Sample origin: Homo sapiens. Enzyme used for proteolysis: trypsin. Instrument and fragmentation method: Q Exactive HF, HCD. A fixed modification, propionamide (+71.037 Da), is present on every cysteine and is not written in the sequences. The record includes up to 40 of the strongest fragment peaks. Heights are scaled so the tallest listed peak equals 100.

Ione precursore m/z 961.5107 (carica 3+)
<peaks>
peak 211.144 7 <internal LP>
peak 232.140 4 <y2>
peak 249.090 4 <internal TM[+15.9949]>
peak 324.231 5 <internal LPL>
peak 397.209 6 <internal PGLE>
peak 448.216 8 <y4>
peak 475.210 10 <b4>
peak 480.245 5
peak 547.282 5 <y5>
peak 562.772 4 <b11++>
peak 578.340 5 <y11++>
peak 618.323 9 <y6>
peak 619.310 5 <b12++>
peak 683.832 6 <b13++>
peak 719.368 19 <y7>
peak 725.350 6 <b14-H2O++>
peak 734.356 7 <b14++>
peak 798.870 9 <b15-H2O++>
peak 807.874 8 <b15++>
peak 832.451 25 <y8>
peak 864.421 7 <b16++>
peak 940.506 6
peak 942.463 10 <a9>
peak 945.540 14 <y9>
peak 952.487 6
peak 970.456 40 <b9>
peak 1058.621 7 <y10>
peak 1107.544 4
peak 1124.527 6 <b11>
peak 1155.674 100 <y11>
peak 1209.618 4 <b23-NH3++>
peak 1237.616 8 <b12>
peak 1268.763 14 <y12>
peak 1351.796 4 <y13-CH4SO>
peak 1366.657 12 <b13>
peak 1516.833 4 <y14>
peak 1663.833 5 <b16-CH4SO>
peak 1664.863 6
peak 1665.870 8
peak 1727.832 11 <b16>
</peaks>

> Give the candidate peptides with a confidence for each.
CGSRPPPGFPGLETM[+15.9949]LPLLLTAVSEGR
Confidence: 0.99